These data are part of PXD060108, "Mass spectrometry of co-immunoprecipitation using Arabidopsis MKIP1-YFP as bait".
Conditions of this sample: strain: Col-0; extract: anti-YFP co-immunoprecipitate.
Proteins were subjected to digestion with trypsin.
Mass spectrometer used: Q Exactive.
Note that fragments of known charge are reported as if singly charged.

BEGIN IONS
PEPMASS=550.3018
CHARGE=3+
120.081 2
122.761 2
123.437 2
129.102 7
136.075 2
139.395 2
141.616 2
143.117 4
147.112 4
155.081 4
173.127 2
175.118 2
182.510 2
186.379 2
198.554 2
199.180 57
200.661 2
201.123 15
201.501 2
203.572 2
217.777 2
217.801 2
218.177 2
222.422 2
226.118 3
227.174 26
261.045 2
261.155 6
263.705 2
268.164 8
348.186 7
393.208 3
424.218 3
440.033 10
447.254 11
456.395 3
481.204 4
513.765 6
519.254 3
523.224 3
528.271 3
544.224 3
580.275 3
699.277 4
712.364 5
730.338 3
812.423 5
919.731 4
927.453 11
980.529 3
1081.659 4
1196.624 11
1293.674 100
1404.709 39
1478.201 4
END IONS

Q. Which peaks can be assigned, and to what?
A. 147.112 = y1 +K, 261.155 = y2 +N, 348.186 = y3 +S, 447.254 = y4 +V, 812.423 = y7 +HID, 927.453 = y8 +D, 513.765 = y9++ +V, 1196.624 = y11 +GL, 1293.674 = y12 +P, 227.174 = b2 +LL, 129.102 = y1-H2O, 1404.709 = y13-H2O, 199.180 = a2, 155.081 = internal PG, 268.164 = internal PGL, 481.204 = internal DHID

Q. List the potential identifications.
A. LLEPGLVDHIDVSNK 99%

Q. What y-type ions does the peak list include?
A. y1, y2, y3, y4, y7, y8, y9, y11 and y12.

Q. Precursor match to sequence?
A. The theoretical value, m/z 550.3017, yields a relative error of +0.2 ppm.

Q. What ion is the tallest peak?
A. The peak at m/z 1293.674 is the ion y12, which here means the last 12 residues (PGLVDHIDVSNK), charge 1+.